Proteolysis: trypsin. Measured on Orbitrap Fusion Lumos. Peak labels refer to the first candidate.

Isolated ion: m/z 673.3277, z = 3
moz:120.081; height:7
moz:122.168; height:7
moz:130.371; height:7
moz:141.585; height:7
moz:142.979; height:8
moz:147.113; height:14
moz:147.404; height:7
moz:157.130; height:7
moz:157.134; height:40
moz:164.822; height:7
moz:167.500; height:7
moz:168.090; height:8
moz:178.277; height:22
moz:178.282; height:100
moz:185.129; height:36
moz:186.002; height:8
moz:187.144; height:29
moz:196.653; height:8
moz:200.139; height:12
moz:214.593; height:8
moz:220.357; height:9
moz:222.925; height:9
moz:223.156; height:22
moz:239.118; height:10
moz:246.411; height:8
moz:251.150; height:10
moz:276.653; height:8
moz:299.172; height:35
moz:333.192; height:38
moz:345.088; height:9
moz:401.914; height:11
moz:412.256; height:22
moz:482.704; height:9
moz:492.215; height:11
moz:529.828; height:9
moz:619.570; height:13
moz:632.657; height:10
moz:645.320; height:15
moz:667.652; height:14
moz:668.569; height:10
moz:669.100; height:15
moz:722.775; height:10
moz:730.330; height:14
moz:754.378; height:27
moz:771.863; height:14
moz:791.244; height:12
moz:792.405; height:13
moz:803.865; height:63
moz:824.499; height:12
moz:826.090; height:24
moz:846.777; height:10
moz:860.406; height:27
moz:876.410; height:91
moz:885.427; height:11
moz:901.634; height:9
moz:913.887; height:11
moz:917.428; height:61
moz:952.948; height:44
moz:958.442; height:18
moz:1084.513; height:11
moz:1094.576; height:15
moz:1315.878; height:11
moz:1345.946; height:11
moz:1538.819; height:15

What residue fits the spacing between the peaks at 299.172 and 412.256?
Between the peaks lies a gap of 113.084, matching leucine or isoleucine (L/I), for which the residue mass is 113.084.

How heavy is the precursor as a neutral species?
2016.961 Da, calculated as (m/z − 1.00728) × 3.

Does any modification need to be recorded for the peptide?
Yes, this peptide carries oxidation on M8.

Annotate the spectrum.
147.113 (y1), 333.192 (y2), 876.410 (y7), 730.330 (y12^2+), 803.865 (y13^2+), 860.406 (y14^2+), 917.428 (y15^2+), 952.948 (y16^2+), 185.129 (b2), 299.172 (b3), 412.256 (b4), 771.863 (y13-64^2+), 885.427 (y15-64^2+), 157.134 (a2), 667.652 (prec-17^3+), 223.156 (internal HI-28), 251.150 (internal HI), 120.081 (F immonium)

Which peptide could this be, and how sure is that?
IANLFEGM(ox)HIPTTEDWK (confidence 99%)

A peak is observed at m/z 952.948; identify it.
m/z 952.948 is due to y16^2+, that is, the last 16 residues (ANLFEGMHIPTTEDWK), charge 2+.

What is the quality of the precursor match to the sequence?
The mass error is -0.1 ppm, as the calculated m/z is 673.3278.